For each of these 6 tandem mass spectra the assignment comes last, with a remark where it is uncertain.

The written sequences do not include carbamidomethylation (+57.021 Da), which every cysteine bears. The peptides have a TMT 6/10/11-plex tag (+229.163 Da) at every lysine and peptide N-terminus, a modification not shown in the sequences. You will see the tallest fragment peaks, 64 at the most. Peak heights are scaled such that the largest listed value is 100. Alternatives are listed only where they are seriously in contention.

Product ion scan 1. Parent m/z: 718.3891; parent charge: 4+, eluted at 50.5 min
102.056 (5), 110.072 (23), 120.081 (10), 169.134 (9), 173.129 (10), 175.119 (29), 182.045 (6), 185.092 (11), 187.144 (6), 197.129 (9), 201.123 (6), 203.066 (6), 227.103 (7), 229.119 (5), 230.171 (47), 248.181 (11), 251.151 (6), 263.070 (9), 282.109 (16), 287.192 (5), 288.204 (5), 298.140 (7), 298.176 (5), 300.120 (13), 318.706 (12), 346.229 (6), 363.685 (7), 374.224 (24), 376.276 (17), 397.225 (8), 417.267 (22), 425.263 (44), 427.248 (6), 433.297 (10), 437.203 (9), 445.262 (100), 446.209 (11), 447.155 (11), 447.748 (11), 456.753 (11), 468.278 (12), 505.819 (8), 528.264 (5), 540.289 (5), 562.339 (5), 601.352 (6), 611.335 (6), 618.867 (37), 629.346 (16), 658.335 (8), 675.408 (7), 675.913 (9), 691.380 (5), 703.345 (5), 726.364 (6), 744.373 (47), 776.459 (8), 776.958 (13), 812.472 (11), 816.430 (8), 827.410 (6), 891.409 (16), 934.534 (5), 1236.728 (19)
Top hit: GSAPSDM[Oxidation]LDSLTTIPELKDHLR
Chance of being right: 99%
Modified residues: oxidation on M7
Species: Mus musculus
Neutral mass: 2869.527 Da
Labelled peaks: y(1) = 175.119, y(2) = 288.204, y(3) = 425.263, y(4) = 540.289, y(6)++ = 505.819, y(8) = 1236.728, y(8)++ = 618.867, y(9)++ = 675.408, y(11)++ = 776.459, b(1) = 287.192, b(2) = 374.224, b(3) = 445.262, b(5) = 629.346, b(6) = 744.373, b(7) = 891.409, b(3)-H2O = 427.248, b(5)-H2O = 611.335, b(6)-H2O = 726.364, b(7)-CH4SO = 827.410, a(2) = 346.229, a(3) = 417.267, a(5) = 601.352, SL-CO internal = 173.129, PS internal = 185.092, SL internal = 201.123, SD internal = 203.066, PE internal = 227.103, LD internal = 229.119, HL internal = 251.151, DM[Oxidation] internal = 263.070, PSD-H2O internal = 282.109, PSD internal = 300.120, PSDM[Oxidation] internal = 447.155, PELKD internal = 812.472, Imm-E = 102.056, Imm-H = 110.072, cleaved tag = 230.171, y(9)++ isotope = 675.913, y(11)++ isotope = 776.958

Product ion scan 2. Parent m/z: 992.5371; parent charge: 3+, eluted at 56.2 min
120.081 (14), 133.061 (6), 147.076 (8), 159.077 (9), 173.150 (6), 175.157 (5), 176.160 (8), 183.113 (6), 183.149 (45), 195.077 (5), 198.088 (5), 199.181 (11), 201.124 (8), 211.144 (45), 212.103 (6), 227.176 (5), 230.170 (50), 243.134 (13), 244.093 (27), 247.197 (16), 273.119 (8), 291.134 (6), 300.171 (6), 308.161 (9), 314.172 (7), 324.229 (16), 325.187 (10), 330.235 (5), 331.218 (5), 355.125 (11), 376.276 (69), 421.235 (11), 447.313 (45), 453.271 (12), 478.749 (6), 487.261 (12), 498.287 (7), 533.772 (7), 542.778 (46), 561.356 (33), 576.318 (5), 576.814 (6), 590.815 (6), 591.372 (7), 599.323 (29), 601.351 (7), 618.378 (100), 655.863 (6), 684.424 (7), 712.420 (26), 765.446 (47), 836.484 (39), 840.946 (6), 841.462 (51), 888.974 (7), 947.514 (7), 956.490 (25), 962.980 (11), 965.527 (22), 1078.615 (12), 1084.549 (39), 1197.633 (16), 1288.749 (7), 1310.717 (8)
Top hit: M[Oxidation]QGTLEDQIIQANPLLEAFGNAK
Chance of being right: 90%
Modified residues: oxidation on M1
Species: Mus musculus
Neutral mass: 2974.589 Da
Labelled peaks: y(1) = 376.276, y(2) = 447.313, y(3) = 561.356, y(4) = 618.378, y(5) = 765.446, y(6) = 836.484, y(7) = 965.527, y(8) = 1078.615, y(10) = 1288.749, y(4)-NH3 = 601.351, y(7)-H2O = 947.514, b(3)-CH4SO = 498.287, b(5)-CH4SO = 712.420, b(6)-CH4SO = 841.462, b(7)-CH4SO = 956.490, b(8)-CH4SO = 1084.549, b(9)-CH4SO = 1197.633, b(10)-CH4SO = 1310.717, LEA internal = 314.172, PLL internal = 324.229, NPL internal = 325.187, PLLE internal = 453.271, Imm-F = 120.081, cleaved tag = 230.170

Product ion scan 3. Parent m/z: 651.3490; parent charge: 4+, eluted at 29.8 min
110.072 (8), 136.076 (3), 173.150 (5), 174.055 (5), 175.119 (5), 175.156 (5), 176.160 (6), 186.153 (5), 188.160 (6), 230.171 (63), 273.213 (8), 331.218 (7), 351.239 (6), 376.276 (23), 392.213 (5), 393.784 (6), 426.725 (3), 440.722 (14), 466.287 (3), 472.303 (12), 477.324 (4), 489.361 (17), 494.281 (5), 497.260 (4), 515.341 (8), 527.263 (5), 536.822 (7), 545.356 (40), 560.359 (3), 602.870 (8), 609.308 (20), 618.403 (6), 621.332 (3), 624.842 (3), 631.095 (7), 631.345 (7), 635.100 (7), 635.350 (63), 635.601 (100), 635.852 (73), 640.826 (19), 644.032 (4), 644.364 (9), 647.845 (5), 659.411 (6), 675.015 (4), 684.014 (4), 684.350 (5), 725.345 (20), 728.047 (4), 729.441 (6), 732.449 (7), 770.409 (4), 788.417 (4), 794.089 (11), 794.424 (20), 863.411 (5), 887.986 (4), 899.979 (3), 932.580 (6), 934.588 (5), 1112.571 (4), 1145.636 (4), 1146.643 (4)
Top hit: TYDRDNSGM[Oxidation]IDKNELK
Chance of being right: 99%
Modified residues: oxidation on M9
Species: Mus musculus
Neutral mass: 2601.367 Da
Labelled peaks: y(1) = 376.276, y(2) = 489.361, y(3) = 618.403, y(4) = 732.449, y(5)++ = 545.356, y(6)++ = 602.870, y(7)++ = 659.411, b(1) = 331.218, b(2) = 494.281, b(3) = 609.308, b(5)++ = 440.722, b(5)-NH3 = 863.411, a(2) = 466.287, precursor-CH4SO++++ = 635.350, Imm-Y = 136.076, cleaved tag = 230.171, precursor-CH4SO++++ isotope = 635.601, precursor-CH4SO++++ 2nd isotope = 635.852

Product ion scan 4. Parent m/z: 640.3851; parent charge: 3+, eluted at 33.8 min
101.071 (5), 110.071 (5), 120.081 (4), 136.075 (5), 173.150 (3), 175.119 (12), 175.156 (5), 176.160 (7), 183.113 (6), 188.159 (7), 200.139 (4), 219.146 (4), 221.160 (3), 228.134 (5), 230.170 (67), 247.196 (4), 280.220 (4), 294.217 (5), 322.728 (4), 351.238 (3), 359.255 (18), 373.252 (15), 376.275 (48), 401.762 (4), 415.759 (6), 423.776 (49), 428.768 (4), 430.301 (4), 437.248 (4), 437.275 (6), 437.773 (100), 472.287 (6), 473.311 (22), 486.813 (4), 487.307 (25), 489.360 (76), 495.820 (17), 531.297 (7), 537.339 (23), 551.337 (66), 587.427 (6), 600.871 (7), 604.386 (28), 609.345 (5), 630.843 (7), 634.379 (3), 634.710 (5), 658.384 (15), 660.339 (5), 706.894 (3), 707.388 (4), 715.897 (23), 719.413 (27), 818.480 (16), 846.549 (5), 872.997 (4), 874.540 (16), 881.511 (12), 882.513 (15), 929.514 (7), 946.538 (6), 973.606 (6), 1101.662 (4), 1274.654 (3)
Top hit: KGTEVQVDDIK
Chance of being right: 99%
Modified residues: only the fixed ones
Species: Mus musculus
Neutral mass: 1918.133 Da
Labelled peaks: y(1) = 376.275, y(2) = 489.360, y(3) = 604.386, y(4) = 719.413, y(5) = 818.480, y(6) = 946.538, b(1) = 587.427, b(1)++ = 294.217, b(2)++ = 322.728, b(3)++ = 373.252, b(4) = 874.540, b(4)++ = 437.773, b(5) = 973.606, b(5)++ = 487.307, b(6) = 1101.662, b(6)++ = 551.337, b(7)++ = 600.871, b(8)++ = 658.384, b(9)++ = 715.897, y(6)-NH3 = 929.514, b(4)-H2O++ = 428.768, b(9)-H2O++ = 706.894, b(9)-NH3++ = 707.388, a(4) = 846.549, precursor-H2O+++ = 634.379, precursor-NH3+++ = 634.710, VQ-CO internal = 200.139, VQ internal = 228.134, Imm-Q = 101.071, cleaved tag = 230.170

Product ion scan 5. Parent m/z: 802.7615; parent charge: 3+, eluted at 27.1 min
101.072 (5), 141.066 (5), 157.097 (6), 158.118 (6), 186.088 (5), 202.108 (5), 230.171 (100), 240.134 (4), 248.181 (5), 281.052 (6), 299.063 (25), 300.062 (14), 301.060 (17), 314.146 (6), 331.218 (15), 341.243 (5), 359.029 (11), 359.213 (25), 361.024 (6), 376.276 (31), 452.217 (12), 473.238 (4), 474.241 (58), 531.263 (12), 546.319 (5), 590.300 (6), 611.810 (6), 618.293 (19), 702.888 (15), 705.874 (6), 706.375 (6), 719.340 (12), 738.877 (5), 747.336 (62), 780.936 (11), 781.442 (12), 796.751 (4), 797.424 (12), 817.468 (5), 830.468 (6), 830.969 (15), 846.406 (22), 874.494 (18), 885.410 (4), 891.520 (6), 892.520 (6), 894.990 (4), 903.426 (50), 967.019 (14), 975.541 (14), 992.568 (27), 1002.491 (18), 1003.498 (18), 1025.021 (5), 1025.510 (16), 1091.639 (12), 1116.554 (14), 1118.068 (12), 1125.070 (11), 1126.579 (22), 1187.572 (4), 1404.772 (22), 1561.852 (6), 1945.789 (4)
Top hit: EDGSEVGVGGAQVTGSNTRK
Chance of being right: 99%
Modified residues: only the fixed ones
Neutral mass: 2405.263 Da
Labelled peaks: y(1) = 376.276, y(6) = 891.520, y(7) = 992.568, y(8) = 1091.639, y(8)++ = 546.319, y(12) = 1404.772, y(12)++ = 702.888, y(14)++ = 780.936, y(15)++ = 830.468, y(16)++ = 894.990, y(18)++ = 967.019, b(1) = 359.213, b(2) = 474.241, b(3) = 531.263, b(4) = 618.293, b(5) = 747.336, b(6) = 846.406, b(7) = 903.426, b(8) = 1002.491, b(11) = 1187.572, y(5)-NH3 = 817.468, y(6)-NH3 = 874.494, y(7)-NH3 = 975.541, b(7)-H2O = 885.410, a(1) = 331.218, a(4) = 590.300, a(5) = 719.340, precursor-H2O+++ = 796.751, VG internal = 157.097, GGA internal = 186.088, GGAQ internal = 314.146, Imm-Q = 101.072, cleaved tag = 230.171, y(14)++ isotope = 781.442, y(6) isotope = 892.520, b(8) isotope = 1003.498

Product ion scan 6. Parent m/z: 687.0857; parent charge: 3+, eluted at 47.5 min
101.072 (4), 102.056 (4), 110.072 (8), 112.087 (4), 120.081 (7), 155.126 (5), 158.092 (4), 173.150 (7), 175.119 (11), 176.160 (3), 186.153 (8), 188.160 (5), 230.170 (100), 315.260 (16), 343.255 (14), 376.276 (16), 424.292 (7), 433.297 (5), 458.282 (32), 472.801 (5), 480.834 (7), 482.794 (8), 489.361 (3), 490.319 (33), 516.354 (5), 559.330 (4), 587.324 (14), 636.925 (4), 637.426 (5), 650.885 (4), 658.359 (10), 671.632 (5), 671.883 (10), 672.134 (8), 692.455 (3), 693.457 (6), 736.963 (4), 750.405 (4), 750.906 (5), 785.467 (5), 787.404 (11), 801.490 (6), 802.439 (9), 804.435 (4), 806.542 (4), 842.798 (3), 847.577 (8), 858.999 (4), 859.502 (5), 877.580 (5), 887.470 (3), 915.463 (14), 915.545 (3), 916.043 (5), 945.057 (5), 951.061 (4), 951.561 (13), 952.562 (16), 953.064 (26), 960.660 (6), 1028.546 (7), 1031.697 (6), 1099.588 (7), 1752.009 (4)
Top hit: LDEAEQLALKGGK
Chance of being right: 50%
Close rivals: LDEAEQIALKGGK 50%
These differ only by I and L, which have the same mass.
Neutral mass: 2058.235 Da
Labelled peaks for the leading candidate: y(1) = 376.276, y(2) = 433.297, y(3) = 490.319, y(4) = 847.577, y(4)++ = 424.292, y(5) = 960.660, y(5)++ = 480.834, y(6) = 1031.697, y(6)++ = 516.354, y(8)++ = 636.925, y(10)++ = 736.963, y(11)++ = 801.490, y(12)++ = 858.999, b(1) = 343.255, b(2) = 458.282, b(3) = 587.324, b(4) = 658.359, b(5) = 787.404, b(6) = 915.463, b(7) = 1028.546, b(8) = 1099.588, b(10)++ = 785.467, a(1) = 315.260, a(3) = 559.330, a(6) = 887.470, Imm-Q = 101.072, Imm-E = 102.056, cleaved tag = 230.170, y(8)++ isotope = 637.426, y(12)++ isotope = 859.502

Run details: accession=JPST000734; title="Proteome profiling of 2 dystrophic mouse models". Species: Mus musculus. Protein cleavage by trypsin. Measured on Q Exactive (HCD).